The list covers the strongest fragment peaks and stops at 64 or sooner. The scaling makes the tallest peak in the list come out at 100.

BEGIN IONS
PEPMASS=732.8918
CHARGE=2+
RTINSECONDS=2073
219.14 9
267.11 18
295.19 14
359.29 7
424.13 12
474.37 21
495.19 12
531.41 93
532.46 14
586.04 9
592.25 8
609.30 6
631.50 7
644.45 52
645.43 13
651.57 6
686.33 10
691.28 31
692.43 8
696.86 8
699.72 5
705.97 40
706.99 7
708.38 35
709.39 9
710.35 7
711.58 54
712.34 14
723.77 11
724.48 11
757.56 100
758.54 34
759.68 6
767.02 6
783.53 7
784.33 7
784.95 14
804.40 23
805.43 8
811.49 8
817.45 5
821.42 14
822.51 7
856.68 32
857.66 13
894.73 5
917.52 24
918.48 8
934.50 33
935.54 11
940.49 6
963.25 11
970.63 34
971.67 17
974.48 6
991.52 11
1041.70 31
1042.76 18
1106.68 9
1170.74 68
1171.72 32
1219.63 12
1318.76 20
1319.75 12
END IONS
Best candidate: YMEANVLLGDIVK
Match probability: 0.99
Modifications: none; Theoretical neutral mass: 1463.7694 Da; Error: -0.2 ppm; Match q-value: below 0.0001; Stretches of unproven order: none
Peak identities:
  267.11 a2
  295.19 b2
  359.29 y3
  424.13 b3
  474.37 y4
  495.19 b4
  531.41 y5
  532.46 y5 13C
  586.04 y11^2+
  592.25 b5-NH3
  609.30 b5
  644.45 y6
  645.43 y6 13C
  651.57 y12^2+
  708.38 b6
  709.39 b6 13C
  723.77 parent-H2O^2+
  757.56 y7
  758.54 y7 13C
  804.40 b7-NH3
  805.43 b7-NH3 13C
  821.42 b7
  822.51 b7 13C
  856.68 y8
  857.66 y8 13C
  917.52 b8-NH3
  918.48 b8-NH3 13C
  934.50 b8
  935.54 b8 13C
  970.63 y9
  971.67 y9 13C
  974.48 b9-NH3
  991.52 b9
  1041.70 y10
  1042.76 y10 13C
  1106.68 b10
  1170.74 y11
  1171.72 y11 13C
  1219.63 b11
  1318.76 b12
  1319.75 b12 13C

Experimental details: Material from Eubacterium limosum was analysed. Recorded for this sample: strain: ATCC 8486; material: cells; medium: defined medium with 50 mM proline betaine; treatment: growth substrate proline betaine. The proteins were cleaved with trypsin. Which instrument? Orbitrap Fusion. Fragment m/z values are accurate only to about 0.5.